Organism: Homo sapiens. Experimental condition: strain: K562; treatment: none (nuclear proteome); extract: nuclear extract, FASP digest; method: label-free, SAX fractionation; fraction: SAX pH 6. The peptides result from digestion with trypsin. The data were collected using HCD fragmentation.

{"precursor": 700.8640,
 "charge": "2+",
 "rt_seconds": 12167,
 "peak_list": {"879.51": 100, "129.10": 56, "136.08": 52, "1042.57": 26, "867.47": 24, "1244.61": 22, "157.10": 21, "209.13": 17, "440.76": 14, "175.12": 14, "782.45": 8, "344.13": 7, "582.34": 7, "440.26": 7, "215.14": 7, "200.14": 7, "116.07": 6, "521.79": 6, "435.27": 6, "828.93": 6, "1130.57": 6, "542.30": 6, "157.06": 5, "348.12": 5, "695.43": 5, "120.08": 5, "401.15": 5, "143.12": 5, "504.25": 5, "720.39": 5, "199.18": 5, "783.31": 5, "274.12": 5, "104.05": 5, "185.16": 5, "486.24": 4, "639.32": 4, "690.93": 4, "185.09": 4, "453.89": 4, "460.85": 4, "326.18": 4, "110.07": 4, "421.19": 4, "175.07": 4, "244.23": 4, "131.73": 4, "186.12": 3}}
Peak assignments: {"immonium F": 120.08, "a2": 129.10, "immonium Y": 136.08, "b2": 157.10, "y1": 175.12, "int. PS": 185.09, "y3": 435.27, "y7 2+": 440.26, "y8 2+": 521.79, "y4": 582.34, "y5": 695.43, "y6": 782.45, "y7": 879.51, "y8": 1042.57, "y10": 1244.61}
Proposed sequence: GVN[Deamidated]SYPSLFIFR
Match probability: 0.99
Modified residues: deamidation on N3 | Intensity explained: 63% | Organism: Homo sapiens | Precursor neutral mass: 1399.713 Da